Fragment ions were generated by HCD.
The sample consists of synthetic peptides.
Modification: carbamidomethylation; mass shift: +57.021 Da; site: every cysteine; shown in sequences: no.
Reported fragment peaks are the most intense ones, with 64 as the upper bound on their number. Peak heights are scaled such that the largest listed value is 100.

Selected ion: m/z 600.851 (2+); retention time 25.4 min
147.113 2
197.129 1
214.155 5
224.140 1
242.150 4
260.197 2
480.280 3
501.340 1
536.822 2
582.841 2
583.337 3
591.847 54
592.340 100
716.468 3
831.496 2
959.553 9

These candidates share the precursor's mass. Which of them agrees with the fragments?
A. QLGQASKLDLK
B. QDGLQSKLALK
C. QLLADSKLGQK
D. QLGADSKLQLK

D, that is, QLGADSKLQLK. The b and y ion matches total 6 for A, 3 for B, 5 for C and 9 for D.

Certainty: 0.99
Peak assignments:
precursor-NH3++: 592.34
precursor-H2O++: 591.85
y(9): 959.55
a(2): 214.16
b(2): 242.15
y(6): 716.47
y(9)++: 480.28
y(7): 831.50
y(1): 147.11
y(10)++: 536.82
y(2): 260.20
b(2)-H2O: 224.14
y(4): 501.34